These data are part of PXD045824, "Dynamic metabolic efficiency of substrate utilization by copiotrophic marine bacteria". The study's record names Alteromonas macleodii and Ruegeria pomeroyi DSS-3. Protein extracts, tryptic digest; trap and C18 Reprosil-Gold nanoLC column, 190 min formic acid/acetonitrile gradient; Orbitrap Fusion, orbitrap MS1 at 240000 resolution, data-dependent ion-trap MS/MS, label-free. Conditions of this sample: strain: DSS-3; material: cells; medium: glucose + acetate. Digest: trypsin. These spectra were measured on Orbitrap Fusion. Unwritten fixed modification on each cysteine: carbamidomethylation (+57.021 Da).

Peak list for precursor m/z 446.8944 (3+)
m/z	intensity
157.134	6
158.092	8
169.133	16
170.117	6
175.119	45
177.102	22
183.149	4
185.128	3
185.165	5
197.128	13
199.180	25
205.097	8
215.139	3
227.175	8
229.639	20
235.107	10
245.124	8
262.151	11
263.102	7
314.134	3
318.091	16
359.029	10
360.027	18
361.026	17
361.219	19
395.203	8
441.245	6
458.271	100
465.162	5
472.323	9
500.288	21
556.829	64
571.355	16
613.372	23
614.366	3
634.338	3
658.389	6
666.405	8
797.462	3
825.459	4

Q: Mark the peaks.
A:
158.09  y1-NH3
169.13  PV-CO internal
175.12  y1
177.10  a2
197.13  PV internal
205.10  b2
229.64  y4++
235.11  FS internal
245.12  y2-NH3
262.15  y2
263.10  DF internal
318.09  SDD internal
361.22  y3
441.25  y4-NH3
458.27  y4
465.16  FSDD internal
571.36  y5

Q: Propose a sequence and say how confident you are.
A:
1. GFSDDFVIPVSR	secure, 99%